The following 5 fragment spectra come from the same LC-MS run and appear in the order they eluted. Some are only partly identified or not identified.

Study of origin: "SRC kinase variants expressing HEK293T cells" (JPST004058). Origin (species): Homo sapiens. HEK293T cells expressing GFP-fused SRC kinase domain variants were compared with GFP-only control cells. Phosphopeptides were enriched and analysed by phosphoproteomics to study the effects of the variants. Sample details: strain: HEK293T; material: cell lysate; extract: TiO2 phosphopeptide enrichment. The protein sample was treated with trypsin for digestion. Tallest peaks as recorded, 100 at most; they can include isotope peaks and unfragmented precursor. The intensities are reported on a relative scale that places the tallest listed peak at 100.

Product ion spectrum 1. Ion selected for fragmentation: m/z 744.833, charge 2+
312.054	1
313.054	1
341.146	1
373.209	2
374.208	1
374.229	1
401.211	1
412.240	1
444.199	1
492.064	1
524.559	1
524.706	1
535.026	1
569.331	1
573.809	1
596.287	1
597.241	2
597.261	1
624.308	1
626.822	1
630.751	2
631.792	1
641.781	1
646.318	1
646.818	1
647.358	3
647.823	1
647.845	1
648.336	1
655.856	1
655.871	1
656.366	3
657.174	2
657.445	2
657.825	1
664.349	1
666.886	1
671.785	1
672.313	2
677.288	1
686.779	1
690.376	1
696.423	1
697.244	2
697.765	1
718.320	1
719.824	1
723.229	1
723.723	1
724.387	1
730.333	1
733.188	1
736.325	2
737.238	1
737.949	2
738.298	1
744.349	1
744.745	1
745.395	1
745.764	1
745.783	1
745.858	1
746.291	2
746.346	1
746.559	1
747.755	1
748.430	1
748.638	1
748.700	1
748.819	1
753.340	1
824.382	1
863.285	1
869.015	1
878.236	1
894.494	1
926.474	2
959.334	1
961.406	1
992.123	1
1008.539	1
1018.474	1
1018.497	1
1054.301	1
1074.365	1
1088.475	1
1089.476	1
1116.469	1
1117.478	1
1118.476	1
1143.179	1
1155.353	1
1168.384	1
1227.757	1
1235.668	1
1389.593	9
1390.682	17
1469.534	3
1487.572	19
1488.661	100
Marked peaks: 373.209: y3, 374.208: y3 iso1, 569.331: y5, 597.241: b5, 671.785: b11++, 718.320: y6-H2O, 736.325: y6, 753.340: b6, 1018.474: b9-H3PO4, 1116.469: b9, 1117.478: b9 iso1, 1118.476: b9 iso2, 1488.661: prec
Candidate peptides:
1) S[Phospho]RSVSRS[Phospho]PVPEK: 0.45
2) SRS[Phospho]VSRS[Phospho]PVPEK: 0.30
3) SRSVS[Phospho]RS[Phospho]PVPEK: 0.15

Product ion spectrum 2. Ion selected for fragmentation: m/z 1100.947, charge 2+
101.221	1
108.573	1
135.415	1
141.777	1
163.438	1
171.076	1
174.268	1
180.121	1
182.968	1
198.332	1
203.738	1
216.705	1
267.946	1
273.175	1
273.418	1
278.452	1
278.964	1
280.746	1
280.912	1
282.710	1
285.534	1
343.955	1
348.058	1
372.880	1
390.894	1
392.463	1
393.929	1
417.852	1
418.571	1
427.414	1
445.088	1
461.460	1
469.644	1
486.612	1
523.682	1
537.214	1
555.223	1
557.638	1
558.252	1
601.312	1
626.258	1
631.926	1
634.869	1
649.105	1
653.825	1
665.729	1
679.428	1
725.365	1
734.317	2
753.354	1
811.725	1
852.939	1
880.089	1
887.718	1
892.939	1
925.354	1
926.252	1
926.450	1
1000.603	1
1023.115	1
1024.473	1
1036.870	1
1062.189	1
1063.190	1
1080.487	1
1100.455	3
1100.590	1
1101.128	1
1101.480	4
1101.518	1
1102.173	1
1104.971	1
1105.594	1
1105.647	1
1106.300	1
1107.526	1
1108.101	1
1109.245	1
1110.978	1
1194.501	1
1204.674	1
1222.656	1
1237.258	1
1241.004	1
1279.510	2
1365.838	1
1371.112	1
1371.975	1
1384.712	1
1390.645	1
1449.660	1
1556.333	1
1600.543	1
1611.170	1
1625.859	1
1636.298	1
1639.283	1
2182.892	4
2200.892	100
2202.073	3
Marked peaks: 171.076: b2-H2O, 537.214: b6-H2O, 555.223: b6, 626.258: b7, 925.354: b10, 2200.892: prec
Candidate peptides:
1) TSGGDHAPDSPSGENS[Phospho]PAPQGR: 0.45
2) TSGGDHAPDSPS[Phospho]GENSPAPQGR: 0.10

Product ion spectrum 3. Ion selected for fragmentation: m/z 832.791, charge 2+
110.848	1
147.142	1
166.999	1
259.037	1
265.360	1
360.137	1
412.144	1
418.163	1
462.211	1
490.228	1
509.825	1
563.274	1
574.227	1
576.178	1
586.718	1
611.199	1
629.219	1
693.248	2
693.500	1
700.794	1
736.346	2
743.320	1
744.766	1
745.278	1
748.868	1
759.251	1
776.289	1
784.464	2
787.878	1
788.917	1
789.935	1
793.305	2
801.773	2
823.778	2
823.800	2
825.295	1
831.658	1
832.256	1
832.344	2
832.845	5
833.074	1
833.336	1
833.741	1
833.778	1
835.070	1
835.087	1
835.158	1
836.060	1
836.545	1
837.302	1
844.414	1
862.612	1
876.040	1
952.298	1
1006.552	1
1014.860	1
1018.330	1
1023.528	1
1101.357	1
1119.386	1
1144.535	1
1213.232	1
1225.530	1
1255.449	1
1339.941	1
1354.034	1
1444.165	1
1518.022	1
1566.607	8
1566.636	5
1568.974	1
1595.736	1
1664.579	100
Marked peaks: 462.211: b4, 611.199: b5-H2O, 629.219: b5, 693.248: b11++, 776.289: y6, 823.778: prec-H2O++, 1018.330: b8, 1101.357: b9-H2O, 1119.386: b9, 1664.579: prec
Candidate peptides:
1) RSSMS[Phospho]MEETEHTC[Carbamidomethyl]: 0.20
2) RSS[Phospho]MSMEETEHTC[Carbamidomethyl]: 0.20
3) RS[Phospho]SMSMEETEHTC[Carbamidomethyl]: 0.15

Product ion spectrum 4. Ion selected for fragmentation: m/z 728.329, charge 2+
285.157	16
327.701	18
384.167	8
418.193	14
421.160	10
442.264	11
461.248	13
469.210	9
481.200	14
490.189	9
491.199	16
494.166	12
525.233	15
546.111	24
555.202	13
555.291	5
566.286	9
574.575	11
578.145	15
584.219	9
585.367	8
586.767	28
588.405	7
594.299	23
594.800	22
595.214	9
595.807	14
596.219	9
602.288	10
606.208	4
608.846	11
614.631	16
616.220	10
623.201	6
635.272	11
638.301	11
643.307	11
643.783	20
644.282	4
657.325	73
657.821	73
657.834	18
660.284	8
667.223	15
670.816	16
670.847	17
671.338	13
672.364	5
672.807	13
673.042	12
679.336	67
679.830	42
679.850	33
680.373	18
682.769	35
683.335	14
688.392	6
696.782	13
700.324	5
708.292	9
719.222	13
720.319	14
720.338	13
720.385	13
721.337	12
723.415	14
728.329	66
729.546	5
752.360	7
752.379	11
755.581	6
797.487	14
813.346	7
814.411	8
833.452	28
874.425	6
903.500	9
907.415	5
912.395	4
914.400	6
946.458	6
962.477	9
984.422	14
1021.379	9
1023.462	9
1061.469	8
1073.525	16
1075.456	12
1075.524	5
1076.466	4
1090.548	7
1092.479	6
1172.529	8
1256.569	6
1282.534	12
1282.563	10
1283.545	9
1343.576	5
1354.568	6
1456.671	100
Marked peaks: 494.166: b4, 525.233: b5-H3PO4, 594.299: y10++, 594.800: y10++ iso1, 595.214: a5, 623.201: b5, 679.336: prec-H3PO4++, 833.452: y7, 962.477: y8, 1073.525: y9-NH3, 1090.548: y9, 1354.568: y11
Candidate peptides:
1) TS[Phospho]PQELSEELSR: 0.70
2) T[Phospho]SPQELSEELSR: 0.20

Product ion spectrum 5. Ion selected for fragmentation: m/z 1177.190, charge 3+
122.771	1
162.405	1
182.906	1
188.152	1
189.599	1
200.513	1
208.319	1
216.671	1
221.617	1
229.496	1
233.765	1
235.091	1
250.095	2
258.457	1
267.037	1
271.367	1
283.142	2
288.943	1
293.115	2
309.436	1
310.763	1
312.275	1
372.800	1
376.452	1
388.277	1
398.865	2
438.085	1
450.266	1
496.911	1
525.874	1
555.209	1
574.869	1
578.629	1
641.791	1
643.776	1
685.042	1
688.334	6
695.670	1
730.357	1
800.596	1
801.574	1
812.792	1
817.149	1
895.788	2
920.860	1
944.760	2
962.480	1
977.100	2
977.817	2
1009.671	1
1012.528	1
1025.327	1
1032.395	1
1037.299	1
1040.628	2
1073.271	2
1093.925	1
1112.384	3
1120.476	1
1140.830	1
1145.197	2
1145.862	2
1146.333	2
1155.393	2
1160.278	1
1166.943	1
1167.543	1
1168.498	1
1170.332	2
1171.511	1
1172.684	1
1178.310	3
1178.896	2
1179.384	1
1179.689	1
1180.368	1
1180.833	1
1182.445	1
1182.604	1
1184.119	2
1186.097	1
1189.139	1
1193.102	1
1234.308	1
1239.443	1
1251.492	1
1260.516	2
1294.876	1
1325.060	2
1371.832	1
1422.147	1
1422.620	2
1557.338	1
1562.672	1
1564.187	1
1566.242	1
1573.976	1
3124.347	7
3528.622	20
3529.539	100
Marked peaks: nothing assigned
Candidate peptides: no peptide assigned